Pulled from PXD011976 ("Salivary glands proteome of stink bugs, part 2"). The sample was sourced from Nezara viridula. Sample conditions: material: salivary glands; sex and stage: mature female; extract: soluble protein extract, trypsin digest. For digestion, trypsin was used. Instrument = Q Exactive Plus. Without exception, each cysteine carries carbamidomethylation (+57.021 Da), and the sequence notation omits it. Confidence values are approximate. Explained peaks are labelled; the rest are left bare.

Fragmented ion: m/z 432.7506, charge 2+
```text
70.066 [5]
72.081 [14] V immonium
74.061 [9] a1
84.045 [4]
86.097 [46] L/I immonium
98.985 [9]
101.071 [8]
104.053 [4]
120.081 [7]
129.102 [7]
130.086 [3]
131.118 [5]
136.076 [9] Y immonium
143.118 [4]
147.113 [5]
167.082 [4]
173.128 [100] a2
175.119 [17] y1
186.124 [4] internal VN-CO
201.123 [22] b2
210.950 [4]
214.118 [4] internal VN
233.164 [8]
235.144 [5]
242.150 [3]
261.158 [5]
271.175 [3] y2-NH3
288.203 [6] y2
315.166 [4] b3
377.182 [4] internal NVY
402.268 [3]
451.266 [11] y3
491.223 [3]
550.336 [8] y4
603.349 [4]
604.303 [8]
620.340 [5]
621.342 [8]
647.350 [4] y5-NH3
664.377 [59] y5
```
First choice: TVNVYIR, confident
Modified residues: none; Explained intensity: 73%; Protein match: Basement membrane-specific heparan sulfate proteoglycan core protein (NEZAVI_LOCUS5247, A0A9P0EID5); Protein positions: 2368-2374